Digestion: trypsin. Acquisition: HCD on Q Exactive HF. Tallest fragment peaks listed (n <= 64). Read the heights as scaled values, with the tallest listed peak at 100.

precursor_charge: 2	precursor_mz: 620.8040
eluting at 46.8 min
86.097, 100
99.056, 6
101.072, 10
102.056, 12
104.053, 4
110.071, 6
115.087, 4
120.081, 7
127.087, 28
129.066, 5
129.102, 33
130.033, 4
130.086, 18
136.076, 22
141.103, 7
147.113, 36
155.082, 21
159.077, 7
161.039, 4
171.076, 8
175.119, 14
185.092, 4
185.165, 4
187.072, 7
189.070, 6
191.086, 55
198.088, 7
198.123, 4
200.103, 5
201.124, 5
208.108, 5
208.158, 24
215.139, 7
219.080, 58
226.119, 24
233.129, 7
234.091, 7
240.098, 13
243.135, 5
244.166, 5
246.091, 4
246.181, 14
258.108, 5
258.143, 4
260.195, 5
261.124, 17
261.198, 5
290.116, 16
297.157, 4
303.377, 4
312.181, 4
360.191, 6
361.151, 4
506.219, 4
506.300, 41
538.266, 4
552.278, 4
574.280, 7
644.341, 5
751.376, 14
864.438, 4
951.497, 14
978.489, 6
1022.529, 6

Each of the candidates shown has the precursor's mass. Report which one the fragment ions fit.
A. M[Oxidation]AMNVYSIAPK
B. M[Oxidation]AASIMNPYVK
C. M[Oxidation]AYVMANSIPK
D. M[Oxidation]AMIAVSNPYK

Result: B, M[Oxidation]AASIMNPYVK. Tally of matched b and y ions: 4 for A, 8 for B, 4 for C and 3 for D.

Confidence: firm, 99%
Peak identities: 86.097 = imm. L/I | 104.053 = imm. M | 129.102 = y1-H2O+ | 130.086 = y1-NH3+ | 136.076 = imm. Y | 147.113 = y1+ | 155.082 = b2-CH4SO+ | 159.077 = internal AS | 191.086 = a2+ | 201.124 = internal SI | 219.080 = b2+ | 226.119 = b3-CH4SO+ | 233.129 = internal PY-CO | 246.091 = internal MN | 246.181 = y2+ | 261.124 = internal PY | 290.116 = b3+ | 360.191 = internal PYV | 506.300 = y4+ | 751.376 = y6+ | 951.497 = y8+ | 1022.529 = y9+